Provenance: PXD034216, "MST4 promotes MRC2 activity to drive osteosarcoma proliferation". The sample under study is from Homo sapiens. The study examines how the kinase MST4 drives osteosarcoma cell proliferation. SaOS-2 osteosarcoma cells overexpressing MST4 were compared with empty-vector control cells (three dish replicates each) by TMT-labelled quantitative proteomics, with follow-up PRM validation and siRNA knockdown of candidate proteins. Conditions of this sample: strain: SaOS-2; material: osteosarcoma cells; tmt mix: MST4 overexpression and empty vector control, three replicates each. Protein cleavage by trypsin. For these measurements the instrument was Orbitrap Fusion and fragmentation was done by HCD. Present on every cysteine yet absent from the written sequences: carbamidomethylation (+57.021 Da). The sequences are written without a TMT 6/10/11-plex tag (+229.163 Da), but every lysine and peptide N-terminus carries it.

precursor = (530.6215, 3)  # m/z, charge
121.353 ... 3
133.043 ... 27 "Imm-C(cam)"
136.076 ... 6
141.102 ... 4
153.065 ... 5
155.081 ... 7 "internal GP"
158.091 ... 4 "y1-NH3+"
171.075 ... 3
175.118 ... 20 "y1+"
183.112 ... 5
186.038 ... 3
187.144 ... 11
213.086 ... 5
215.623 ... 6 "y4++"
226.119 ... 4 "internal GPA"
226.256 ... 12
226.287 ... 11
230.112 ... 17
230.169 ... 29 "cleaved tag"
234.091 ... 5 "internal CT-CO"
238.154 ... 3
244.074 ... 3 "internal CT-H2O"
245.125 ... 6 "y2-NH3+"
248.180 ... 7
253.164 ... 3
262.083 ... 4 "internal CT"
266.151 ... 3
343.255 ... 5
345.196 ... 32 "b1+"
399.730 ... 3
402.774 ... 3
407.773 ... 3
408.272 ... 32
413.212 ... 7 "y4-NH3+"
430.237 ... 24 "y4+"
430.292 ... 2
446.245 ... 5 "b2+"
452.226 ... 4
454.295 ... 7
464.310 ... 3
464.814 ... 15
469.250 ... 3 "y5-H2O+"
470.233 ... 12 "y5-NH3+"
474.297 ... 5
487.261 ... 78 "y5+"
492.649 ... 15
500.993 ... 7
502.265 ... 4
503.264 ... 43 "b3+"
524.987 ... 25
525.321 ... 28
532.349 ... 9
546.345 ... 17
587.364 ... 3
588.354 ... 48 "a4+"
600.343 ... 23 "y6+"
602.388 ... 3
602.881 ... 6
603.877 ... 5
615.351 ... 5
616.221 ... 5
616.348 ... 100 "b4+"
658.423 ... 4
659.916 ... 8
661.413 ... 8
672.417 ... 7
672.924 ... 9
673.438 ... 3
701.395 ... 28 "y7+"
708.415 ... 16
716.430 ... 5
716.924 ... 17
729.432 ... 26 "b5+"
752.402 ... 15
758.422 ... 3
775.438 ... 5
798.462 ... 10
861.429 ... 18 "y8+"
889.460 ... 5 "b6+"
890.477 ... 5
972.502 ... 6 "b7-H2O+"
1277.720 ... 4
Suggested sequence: N(+0.98)TGIICTIGPASR
Est. probability: 99%
Modified residues: deamidation on N1
Formula: C64[13C]4H117N18[15N]O22S
Theoretical neutral mass: 1588.8446 Da
Share of listed intensity explained: 57%
Cleavages seen: 10 of 12
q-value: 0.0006
Protein: Pyruvate kinase PKM (PKM, P14618)
Species: Homo sapiens
Observed mass: 1588.843 Da
Order taken from the database: P10-S12